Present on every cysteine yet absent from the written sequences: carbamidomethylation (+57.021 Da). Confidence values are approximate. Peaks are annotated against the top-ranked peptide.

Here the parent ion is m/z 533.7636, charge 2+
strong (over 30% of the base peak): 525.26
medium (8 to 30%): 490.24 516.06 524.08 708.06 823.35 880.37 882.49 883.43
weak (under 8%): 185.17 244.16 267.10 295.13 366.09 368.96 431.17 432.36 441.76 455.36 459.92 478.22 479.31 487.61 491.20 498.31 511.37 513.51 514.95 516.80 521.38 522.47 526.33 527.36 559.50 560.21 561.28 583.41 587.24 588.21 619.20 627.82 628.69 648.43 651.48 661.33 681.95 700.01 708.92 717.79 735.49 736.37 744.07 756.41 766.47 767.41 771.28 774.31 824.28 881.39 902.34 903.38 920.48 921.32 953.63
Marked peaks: y4 (490.24) | y5 +E (619.20) | y7 +GF (823.35) | y8 +G (880.37) | b2 +WG (244.16) | b8 (920.48) | b8-18 (902.34) | y4+i (491.20) | y7+i (824.28) | y8+i (881.39)
Leading candidate: WGGFETLEK
How sure: very strong
Runners-up: none found
Modifications: none
Calculated mass: 1065.5131 Da
Precursor mass error: -0.4 ppm
Share of listed intensity explained: 14%
Backbone bonds with an ion: 5 of 8
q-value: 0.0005
Species: Ceratopteris richardii
Observed mass: 1065.513 Da
Order taken from the database: G3-F4, T6-E8

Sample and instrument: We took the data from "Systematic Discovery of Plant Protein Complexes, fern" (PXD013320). Origin (species): Ceratopteris richardii. Conditions of this sample: run type: fraction series; material: frond extract; extract: native extract, size exclusion chromatography. Cleavage enzyme: trypsin. MS used: Orbitrap Fusion. MS2 resolution: low (0.5 m/z tolerance).